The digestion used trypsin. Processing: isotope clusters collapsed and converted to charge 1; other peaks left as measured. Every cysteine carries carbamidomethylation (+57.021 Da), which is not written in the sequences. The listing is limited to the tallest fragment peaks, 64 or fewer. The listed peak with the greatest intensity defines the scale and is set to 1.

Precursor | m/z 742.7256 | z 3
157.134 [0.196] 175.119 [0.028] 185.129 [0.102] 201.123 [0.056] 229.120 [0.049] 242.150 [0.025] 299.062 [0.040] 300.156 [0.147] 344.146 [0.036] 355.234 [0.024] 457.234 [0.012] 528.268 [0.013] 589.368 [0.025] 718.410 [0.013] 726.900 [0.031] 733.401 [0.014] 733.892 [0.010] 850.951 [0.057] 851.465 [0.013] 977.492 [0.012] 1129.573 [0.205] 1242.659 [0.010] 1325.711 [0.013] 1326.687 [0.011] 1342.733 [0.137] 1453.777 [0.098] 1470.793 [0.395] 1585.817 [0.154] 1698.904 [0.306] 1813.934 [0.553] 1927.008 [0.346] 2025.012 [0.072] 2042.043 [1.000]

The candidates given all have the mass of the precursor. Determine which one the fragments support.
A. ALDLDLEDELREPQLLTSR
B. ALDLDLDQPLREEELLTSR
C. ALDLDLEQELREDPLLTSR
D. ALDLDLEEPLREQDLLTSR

Answer: B
How many b and y ions match? 10 for A, 13 for B, 10 for C and 10 for D.

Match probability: 99%
Fragment matches: y17+ (2042.043), y15+ (1813.934), y12+ (1470.793), y16+ (1927.008), y14+ (1698.904), a2+ (157.134), y13+ (1585.817), b3+ (300.156), y11+ (1342.733), b2+ (185.129), y12-NH3+ (1453.777), y17-NH3+ (2025.012), int. LD-CO (201.123), int. LD (229.120), int. DLD (344.146), y12-H2O++ (726.900), y1+ (175.119), y5+ (589.368), y6+ (718.410), y11-NH3+ (1325.711), b5+ (528.268)